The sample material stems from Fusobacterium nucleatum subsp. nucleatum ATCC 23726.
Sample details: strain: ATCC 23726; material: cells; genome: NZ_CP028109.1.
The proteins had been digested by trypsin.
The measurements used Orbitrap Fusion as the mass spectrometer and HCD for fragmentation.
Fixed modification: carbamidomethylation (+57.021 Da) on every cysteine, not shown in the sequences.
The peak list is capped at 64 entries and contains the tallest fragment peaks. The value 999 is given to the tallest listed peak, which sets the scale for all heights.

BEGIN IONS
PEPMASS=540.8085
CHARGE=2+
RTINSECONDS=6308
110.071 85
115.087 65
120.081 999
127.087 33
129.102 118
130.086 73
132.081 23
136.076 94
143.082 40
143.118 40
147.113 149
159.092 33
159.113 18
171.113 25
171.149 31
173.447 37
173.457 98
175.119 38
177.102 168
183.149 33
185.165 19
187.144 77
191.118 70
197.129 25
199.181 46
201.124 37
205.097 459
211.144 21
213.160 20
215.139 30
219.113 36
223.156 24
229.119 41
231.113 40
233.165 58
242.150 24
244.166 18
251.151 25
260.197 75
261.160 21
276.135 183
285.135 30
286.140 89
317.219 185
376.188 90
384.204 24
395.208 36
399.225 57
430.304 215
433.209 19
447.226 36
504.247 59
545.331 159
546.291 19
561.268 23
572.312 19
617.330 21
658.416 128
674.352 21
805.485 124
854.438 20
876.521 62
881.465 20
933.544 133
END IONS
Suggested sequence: FGAFIDIGLK (prob. 0.99)
PTMs: none | Formula: C53H81N11O13 | Monoisotopic mass: 1079.6015 Da | Intensity explained: 75% | Bond coverage: 9 of 9 | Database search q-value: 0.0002 | Source protein: Tex-like protein N-terminal domain protein (HMPREF0397_1448, D5RE13) | Location: 663-672 | Taxon: Fusobacterium nucleatum | Precursor neutral mass: 1079.602 Da
Peak labels:
120.081 → imm. F
129.102 → y1-H2O
130.086 → y1-NH3
143.118 → IG-CO internal
147.113 → y1
171.113 → IG internal
177.102 → a2
191.118 → AF-CO internal
201.124 → ID-CO internal
205.097 → b2
219.113 → AF internal
229.119 → ID internal
233.165 → FI-CO internal
260.197 → y2
261.160 → FI internal
276.135 → b3
286.140 → DIG internal
317.219 → y3
376.188 → FID internal
399.225 → IDIG internal
430.304 → y4
447.226 → AFID internal
545.331 → y5
658.416 → y6
805.485 → y7
876.521 → y8
933.544 → y9